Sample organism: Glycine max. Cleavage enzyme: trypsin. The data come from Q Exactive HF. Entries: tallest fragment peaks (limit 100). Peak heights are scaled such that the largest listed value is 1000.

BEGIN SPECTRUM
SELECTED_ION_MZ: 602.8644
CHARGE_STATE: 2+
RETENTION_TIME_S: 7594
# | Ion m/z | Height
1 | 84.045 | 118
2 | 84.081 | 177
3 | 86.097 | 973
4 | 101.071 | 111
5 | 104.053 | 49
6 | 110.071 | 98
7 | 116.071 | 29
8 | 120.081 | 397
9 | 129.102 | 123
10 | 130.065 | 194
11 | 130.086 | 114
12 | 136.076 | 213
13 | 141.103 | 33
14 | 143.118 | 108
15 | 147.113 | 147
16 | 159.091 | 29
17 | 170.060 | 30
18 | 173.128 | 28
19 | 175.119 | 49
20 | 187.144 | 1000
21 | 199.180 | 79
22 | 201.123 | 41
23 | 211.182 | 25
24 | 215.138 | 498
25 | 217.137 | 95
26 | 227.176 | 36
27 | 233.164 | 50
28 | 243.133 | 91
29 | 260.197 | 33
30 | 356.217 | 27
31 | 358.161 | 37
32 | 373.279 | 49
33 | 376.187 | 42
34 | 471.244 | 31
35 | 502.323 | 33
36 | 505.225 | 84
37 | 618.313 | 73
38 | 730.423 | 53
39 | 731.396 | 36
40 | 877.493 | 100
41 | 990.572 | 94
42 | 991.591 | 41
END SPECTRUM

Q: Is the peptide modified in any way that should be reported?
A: No modifications to list.

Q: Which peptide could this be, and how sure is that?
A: TLLFDIELLK (confidence 0.99)

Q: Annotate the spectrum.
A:
187.14	a(2)
86.10	immonium L/I
215.14	b(2)
120.08	immonium F
84.08	immonium K-NH3
147.11	y(1)
129.10	y(1)-H2O
84.05	immonium E-H2O
130.09	y(1)-NH3
877.49	y(7)
990.57	y(8)
243.13	int IE
505.23	int FDIE
199.18	int LL-CO
730.42	y(6)
373.28	y(3)
376.19	int LFD
358.16	int DIE
227.18	int LL
502.32	y(4)
260.20	y(2)
471.24	int DIEL
356.22	int IEL

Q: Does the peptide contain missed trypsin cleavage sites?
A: None were missed.

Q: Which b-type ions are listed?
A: b2.

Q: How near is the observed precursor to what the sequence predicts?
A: +2.3 ppm, based on a calculated m/z of 602.8630.

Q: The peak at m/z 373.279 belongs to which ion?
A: That's y(3) at m/z 373.279, in other words the last 3 residues (LLK), charge 1+.